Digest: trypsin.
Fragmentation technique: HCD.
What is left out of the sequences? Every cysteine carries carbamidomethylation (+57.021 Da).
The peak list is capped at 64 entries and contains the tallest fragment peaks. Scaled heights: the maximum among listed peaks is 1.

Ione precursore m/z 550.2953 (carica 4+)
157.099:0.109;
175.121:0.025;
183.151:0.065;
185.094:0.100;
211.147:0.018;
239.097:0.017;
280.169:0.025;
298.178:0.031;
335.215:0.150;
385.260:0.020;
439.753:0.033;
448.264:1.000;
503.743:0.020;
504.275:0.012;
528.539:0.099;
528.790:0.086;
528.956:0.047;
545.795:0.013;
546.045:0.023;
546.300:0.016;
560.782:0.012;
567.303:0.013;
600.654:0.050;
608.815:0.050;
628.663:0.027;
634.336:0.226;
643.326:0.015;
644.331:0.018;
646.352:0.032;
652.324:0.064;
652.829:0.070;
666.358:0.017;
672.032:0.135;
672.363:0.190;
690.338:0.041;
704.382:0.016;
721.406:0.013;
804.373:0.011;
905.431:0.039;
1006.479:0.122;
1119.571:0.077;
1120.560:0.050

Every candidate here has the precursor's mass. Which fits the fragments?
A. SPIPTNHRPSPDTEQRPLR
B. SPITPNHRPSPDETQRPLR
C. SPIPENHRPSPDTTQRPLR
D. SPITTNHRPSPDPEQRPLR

Selected: D, SPITTNHRPSPDPEQRPLR.

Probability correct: 99%
Peak labels: 175.121: y1 +R | 385.260: y3 +PL | 335.215: y5(2+) +QR | 448.264: y7(2+) +PE | 646.352: y11(2+) | 528.956: y13(3+) +HR | 600.654: y15(3+) +TN | 634.336: y16(3+) +T | 672.032: y17(3+) +I | 504.275: y17(4+) | 704.382: y18(3+) +P | 528.539: y18(4+) | 185.094: b2 +SP | 298.178: b3 +I | 652.324: b12(2+) | 439.753: y7-NH3(2+) | 280.169: b3-H2O | 643.326: b12-H2O(2+) | 157.099: a2 | 545.795: prec-H2O(4+) | 546.045: prec-NH3(4+) | 183.151: internal-PI-CO | 211.147: internal-PI | 721.406: internal-PEQRPL | 528.790: y18(4+) iso1 | 546.300: prec-NH3(4+) iso1 | 652.829: b12(2+) iso1 | 672.363: y17(3+) iso1